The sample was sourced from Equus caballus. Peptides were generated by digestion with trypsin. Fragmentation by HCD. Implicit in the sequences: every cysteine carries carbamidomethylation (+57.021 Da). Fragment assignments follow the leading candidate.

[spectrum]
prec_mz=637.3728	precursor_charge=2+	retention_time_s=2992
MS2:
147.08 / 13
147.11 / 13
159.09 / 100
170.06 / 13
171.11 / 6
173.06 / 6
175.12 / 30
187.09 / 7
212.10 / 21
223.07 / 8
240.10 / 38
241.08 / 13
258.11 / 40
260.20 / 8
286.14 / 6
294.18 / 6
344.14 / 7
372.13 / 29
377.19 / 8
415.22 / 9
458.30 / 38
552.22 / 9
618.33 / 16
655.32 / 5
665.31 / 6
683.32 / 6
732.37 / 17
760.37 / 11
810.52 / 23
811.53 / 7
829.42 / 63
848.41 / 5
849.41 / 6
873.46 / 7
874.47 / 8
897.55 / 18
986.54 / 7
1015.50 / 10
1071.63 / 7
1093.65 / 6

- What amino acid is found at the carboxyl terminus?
  It is arginine (R).

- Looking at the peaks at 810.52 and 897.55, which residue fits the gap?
  Spacing 87.03 -> serine (S), residue mass 87.03.

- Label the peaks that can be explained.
  y1: 175.12
y7: 810.52
y8: 897.55
b3: 377.19
b7: 760.37
b8: 873.46
b9: 986.54
y10-NH3: 1093.65

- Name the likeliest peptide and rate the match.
  YGRSPAQILLR
Estimated probability: 0.99
Looks chimeric with: EQWPNCPTIK, 2+, precursor 636.81. Ions: y1 147.11, b2 258.11, y2 260.20, y4 458.30, y5 618.33, y6 732.37, y7 829.42, y8 1015.50